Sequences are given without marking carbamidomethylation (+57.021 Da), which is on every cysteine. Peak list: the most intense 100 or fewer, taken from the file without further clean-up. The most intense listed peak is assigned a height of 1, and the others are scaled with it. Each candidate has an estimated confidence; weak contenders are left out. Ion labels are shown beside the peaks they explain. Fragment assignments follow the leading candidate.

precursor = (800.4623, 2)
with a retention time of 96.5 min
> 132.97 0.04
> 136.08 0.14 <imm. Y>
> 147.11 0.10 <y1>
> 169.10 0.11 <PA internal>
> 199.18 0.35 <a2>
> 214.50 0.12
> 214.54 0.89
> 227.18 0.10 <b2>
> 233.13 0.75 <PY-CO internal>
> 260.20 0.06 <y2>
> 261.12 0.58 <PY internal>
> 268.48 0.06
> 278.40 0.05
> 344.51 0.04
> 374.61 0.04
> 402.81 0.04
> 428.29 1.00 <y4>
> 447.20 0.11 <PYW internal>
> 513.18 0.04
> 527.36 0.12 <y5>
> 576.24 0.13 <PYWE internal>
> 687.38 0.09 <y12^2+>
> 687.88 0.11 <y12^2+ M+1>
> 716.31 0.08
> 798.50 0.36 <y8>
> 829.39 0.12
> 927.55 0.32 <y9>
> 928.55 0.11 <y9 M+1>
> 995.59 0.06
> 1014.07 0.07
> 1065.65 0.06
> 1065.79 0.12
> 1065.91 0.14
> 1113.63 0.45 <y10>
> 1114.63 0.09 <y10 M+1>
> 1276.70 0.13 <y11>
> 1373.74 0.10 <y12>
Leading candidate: LLPYWEGTIVPAIK - very strong
PTMs: none; Molecular formula: C79H122N16O19; Monoisotopic mass: 1598.9072 Da; Intensity explained: 73%; Backbone bonds with an ion: 9 of 13; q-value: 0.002; Measured neutral mass: 1598.910 Da

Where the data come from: Proteins were cut into peptides with trypsin. The mass spectrometer used for acquisition was Q Exactive.